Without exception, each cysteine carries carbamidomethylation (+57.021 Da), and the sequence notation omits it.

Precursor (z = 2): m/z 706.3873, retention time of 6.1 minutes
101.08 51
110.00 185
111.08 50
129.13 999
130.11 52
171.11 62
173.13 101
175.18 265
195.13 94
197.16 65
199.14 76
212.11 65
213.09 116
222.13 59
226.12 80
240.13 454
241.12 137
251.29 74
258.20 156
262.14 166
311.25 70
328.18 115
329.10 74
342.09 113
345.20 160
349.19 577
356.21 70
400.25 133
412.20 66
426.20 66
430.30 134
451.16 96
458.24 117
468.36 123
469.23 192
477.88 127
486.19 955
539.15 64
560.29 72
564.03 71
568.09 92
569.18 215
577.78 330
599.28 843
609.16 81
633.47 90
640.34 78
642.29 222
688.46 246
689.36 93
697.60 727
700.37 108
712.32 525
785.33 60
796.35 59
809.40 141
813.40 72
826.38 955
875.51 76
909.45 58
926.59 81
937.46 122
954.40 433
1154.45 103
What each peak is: 826.38 -> y7+; 486.19 -> y4+; 599.28 -> y5+; 697.60 -> parent-H2O++; 349.19 -> y3+; 712.32 -> y6+; 240.13 -> b2-H2O+; 954.40 -> y8+; 577.78 -> y10++; 175.18 -> y1+; 642.29 -> y11++; 569.18 -> b5-NH3+; 469.23 -> y4-NH3+; 110.00 -> immonium H; 262.14 -> y2+; 345.20 -> b3+; 258.20 -> b2+; 809.40 -> y7-NH3+; 430.30 -> a4+; 477.88 -> y8++; 937.46 -> y8-NH3+; 458.24 -> b4+; 328.18 -> b3-NH3+; 700.37 -> b6+; 633.47 -> y11-H2O++; 926.59 -> b8+; 813.40 -> b7+; 785.33 -> a7+; 796.35 -> b7-NH3+; 909.45 -> b8-NH3+; 101.08 -> a1+
Plausible peptides:
- KESLQNLLHSSR	0.99
Modified residues: none
Intensity explained: 70%
Cleavages seen: 11 of 11
Order not shown by the fragments: none

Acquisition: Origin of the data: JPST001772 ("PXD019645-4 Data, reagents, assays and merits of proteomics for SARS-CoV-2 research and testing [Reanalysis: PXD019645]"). Proteins were proteolysed with trypsin. Which instrument? Orbitrap Fusion Lumos. Fragment tolerance: 0.5 m/z.